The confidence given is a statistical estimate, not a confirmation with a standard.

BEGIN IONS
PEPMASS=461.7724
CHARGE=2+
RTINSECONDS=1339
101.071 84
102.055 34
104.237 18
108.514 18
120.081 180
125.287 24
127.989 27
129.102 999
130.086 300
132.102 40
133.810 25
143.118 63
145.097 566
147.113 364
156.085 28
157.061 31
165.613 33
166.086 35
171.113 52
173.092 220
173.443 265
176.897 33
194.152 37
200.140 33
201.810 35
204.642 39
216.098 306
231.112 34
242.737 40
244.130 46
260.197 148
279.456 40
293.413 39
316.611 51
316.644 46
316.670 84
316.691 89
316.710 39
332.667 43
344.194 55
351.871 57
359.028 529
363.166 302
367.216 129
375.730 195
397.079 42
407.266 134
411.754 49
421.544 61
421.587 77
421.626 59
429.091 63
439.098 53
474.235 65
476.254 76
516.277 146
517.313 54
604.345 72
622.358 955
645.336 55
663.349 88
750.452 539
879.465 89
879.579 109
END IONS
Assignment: TAKSQFLK
Est. probability: 0.99
Not ruled out: n/a
PTMs: none
Elemental formula: C42H71N11O12
Precursor error: +2.0 ppm
Matched intensity: 69%
Bond coverage: 5 of 7
Precursor neutral mass: 921.530 Da
Order not fixed by the main ion series: T1-A2, S4-Q5
Fragment matches: 101.071 -> immonium Q; 120.081 -> immonium F; 129.102 -> y1-H2O; 130.086 -> y1-NH3; 145.097 -> a2; 147.113 -> y1; 173.092 -> b2; 200.140 -> internal AK; 216.098 -> internal SQ; 260.197 -> y2; 344.194 -> internal KSQ; 363.166 -> internal SQF; 367.216 -> y6-NH3²⁺; 375.730 -> y6²⁺; 407.266 -> y3; 476.254 -> internal SQFL; 516.277 -> b5; 517.313 -> y4-H2O; 604.345 -> y5-H2O; 622.358 -> y5; 645.336 -> b6-H2O; 663.349 -> b6; 750.452 -> y6

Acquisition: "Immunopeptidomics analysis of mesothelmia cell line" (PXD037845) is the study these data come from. Source species: Homo sapiens. HLA class I immunopeptidome of a patient-derived epithelioid mesothelioma cell line, explored to find candidate tumor antigens (cancer testis antigens, endogenous retrovirus-derived and modified peptides) for vaccines. HLA-I peptides were immunoprecipitated from one cell line and fractionated into 10 pooled RP-HPLC fractions, each analysed by LC-MS/MS. The workflow contained no protease digestion step. Which instrument? Orbitrap Fusion.